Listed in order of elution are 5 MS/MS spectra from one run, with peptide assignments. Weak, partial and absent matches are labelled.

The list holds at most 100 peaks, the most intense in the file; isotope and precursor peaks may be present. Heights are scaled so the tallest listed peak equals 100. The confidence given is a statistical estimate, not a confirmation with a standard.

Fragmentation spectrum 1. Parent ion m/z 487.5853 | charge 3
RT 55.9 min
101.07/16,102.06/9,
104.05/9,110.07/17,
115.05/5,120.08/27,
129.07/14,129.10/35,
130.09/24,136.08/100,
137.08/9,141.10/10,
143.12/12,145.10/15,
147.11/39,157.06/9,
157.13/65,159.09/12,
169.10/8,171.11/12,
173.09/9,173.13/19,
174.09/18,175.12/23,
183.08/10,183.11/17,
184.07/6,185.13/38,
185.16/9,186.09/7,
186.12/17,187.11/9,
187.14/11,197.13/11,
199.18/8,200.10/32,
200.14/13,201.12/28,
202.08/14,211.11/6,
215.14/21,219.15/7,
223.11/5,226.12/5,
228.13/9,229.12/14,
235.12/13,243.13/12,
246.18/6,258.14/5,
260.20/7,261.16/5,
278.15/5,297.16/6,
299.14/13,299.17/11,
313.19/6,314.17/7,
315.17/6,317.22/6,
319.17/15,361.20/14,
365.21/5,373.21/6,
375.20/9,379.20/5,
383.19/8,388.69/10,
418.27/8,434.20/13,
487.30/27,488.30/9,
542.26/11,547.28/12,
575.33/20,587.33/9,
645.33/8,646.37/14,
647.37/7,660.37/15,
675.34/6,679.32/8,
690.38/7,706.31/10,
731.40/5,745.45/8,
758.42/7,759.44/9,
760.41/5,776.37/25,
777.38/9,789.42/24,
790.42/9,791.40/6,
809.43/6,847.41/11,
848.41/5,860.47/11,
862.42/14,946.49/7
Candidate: NSIAQVAPHYTMK as its M+1 isotope - 0.99
Bonds covered: 10 of 12
What each peak is: y1 (147.11); y2 (278.15); y3 (379.20); y4 (542.26); y5 (679.32); y6 (776.37); y6^2+ (388.69); y7 (847.41); y8 (946.49); b2 (202.08); b3 (315.17); y1-18 (129.10); y1-17 (130.09); b2-18 (184.07); b3-18 (297.16); a2 (174.09); internal AQV (299.17); internal IAQ (313.19); Imm-Q (101.07); Imm-M (104.05); Imm-H (110.07); Imm-Y (136.08); Imm-Y iso1 (137.08); y6 iso1 (777.38); y7 iso1 (848.41)

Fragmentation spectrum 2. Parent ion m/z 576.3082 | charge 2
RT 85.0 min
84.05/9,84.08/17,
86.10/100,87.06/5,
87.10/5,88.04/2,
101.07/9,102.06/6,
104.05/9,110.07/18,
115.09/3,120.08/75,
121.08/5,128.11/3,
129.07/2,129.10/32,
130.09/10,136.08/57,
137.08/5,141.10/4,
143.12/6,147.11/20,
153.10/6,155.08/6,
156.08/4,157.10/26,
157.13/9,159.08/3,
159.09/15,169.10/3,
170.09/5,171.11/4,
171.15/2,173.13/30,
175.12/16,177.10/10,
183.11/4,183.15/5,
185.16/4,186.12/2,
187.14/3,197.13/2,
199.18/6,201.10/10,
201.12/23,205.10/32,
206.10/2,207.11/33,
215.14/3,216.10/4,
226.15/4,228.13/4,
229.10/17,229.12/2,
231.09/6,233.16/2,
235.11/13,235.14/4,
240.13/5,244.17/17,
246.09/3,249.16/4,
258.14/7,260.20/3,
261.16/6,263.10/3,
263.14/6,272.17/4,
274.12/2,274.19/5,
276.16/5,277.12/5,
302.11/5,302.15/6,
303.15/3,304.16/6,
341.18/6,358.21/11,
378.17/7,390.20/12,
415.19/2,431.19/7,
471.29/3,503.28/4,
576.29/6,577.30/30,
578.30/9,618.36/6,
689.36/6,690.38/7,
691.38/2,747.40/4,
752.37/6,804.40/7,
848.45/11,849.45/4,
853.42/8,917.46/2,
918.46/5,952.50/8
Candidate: unassigned

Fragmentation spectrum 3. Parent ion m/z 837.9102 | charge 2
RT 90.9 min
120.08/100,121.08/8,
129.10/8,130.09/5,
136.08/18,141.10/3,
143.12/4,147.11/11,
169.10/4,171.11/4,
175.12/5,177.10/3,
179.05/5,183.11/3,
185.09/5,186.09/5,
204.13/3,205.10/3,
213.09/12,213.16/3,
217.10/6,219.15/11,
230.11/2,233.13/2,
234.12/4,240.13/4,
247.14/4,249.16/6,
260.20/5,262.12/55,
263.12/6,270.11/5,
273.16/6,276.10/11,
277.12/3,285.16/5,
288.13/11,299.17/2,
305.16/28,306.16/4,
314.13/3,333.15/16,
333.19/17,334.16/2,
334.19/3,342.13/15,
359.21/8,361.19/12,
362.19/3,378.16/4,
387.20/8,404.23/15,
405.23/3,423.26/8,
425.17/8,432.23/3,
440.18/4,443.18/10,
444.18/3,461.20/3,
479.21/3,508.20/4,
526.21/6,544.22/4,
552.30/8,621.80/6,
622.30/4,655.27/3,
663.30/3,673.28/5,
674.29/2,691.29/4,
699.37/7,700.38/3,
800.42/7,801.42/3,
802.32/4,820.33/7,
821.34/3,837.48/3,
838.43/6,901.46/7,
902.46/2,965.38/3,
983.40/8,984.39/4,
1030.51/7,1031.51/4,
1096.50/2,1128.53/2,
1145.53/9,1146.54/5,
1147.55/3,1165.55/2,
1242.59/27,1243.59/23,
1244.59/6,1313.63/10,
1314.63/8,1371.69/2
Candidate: GGFVAPDETTFEYIK as its M+1 isotope - 0.99
Bonds covered: 12 of 14
What each peak is: y1 (147.11); y2 (260.20); y3 (423.26); y4 (552.30); y5 (699.37); y6 (800.42); y7 (901.46); y8 (1030.51); y9 (1145.53); y10 (1242.59); y10^2+ (621.80); y11 (1313.63); b3 (262.12); b4 (361.19); b5 (432.23); y1-18 (129.10); y1-17 (130.09); a3 (234.12); a4 (333.19); a5 (404.23); internal AP-28 (141.10); internal VA-28 (143.12); internal AP (169.10); internal VA (171.11); internal GF-28 (177.10); internal PD-28 (185.09); internal GF (205.10); internal PD (213.09); internal FV-28 (219.15); internal FV (247.14); internal FE (277.12); internal PDE (342.13); internal TFE (378.16); internal PDET (443.18); internal ETTF (479.21); internal PDETT (544.22); Imm-F (120.08); Imm-Y (136.08); Imm-F iso1 (121.08); b3 iso1 (263.12); a4 iso1 (334.19); b4 iso1 (362.19); a5 iso1 (405.23); internal PDET iso1 (444.18); y10^2+ iso1 (622.30); y5 iso1 (700.38); y7 iso1 (902.46); y8 iso1 (1031.51); y9 iso1 (1146.54); y10 iso1 (1243.59); y10 iso2 (1244.59); y11 iso1 (1314.63)

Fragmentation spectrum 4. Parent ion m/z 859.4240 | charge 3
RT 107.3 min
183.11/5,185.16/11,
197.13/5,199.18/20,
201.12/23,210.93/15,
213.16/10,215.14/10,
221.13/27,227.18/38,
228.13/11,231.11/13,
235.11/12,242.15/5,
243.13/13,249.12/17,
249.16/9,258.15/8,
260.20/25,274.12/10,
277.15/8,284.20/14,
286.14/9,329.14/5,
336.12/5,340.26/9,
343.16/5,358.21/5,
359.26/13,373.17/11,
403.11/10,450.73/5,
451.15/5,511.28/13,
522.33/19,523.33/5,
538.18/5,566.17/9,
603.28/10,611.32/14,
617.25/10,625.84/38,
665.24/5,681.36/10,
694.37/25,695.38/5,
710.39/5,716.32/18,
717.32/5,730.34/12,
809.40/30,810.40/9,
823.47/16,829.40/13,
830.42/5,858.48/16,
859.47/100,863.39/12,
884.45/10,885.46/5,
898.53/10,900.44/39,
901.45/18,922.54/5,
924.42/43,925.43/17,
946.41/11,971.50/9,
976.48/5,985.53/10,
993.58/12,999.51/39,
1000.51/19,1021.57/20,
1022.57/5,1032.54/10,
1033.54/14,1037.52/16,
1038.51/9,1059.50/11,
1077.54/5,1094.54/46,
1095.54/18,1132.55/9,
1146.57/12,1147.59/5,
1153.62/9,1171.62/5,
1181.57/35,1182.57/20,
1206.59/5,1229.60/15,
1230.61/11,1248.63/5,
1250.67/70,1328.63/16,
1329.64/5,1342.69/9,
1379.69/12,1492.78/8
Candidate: AVISGDKNDVFTFSGLDDGDYVLK as its M+1 isotope - 0.99
Bonds covered: 14 of 23
What each peak is: y2 (260.20); y3 (359.26); y4 (522.33); y6 (694.37); y7 (809.40); y8 (924.42); y9 (1037.52); y10 (1094.54); y11 (1181.57); y12 (1328.63); b3 (284.20); b9 (900.44); b9^2+ (450.73); b10 (999.51); b11 (1146.57); y15-18^2+ (829.40); b12-18 (1229.60); internal ISG (258.15); internal GLD (286.14); internal NDV (329.14); internal GDY (336.12); internal ISGD (373.17); internal DDGD (403.11); internal DGDY (451.15); y4 iso1 (523.33); y6 iso1 (695.38); y7 iso1 (810.40); y8 iso1 (925.43); b10 iso1 (1000.51); y10 iso1 (1095.54); y11 iso1 (1182.57); b12-18 iso1 (1230.61); y12 iso1 (1329.64)

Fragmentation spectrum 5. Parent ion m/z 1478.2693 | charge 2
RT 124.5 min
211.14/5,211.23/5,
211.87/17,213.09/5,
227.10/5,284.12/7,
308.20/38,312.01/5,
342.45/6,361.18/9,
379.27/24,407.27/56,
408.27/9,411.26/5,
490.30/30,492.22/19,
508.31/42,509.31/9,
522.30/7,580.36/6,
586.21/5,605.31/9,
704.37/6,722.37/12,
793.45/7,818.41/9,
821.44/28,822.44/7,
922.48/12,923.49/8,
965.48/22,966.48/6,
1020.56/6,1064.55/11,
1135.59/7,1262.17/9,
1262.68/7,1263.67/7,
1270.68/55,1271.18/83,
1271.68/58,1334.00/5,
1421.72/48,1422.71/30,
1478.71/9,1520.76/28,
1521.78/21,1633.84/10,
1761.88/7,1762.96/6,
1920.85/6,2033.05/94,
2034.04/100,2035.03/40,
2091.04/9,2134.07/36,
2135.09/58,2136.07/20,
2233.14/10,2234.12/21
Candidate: DLGEPPLVTPSSQIVGTQAVFNVLMGER as its M+1 isotope - 0.99
Bonds covered: 16 of 27
What each peak is: y3 (361.18); y4 (492.22); y5 (605.31); y6 (704.37); y7 (818.41); y8 (965.48); y9 (1064.55); y10 (1135.59); y11 (1263.67); y13 (1421.72); y14 (1520.76); y15 (1633.84); y19 (2033.05); y20 (2134.07); y21 (2233.14); y24^2+ (1270.68); b7 (722.37); b8 (821.44); b9 (922.48); y24-17^2+ (1262.17); b22-17 (2234.12); internal PL (211.14); internal EP (227.10); internal GEP (284.12); internal PPL (308.20); internal PPLV (407.27); internal PLVT (411.26); internal PPLVT (508.31); internal PPLV iso1 (408.27); internal PPLVT iso1 (509.31); b8 iso1 (822.44); b9 iso1 (923.49); y8 iso1 (966.48); y24-17^2+ iso1 (1262.68); y24^2+ iso1 (1271.18); y24^2+ iso2 (1271.68); y19 iso1 (2034.04); y19 iso2 (2035.03)

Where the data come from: The sample: organism: human gut metagenome; material: feces. Digestion of the proteins employed trypsin. Analysis was carried out on Q Exactive HF.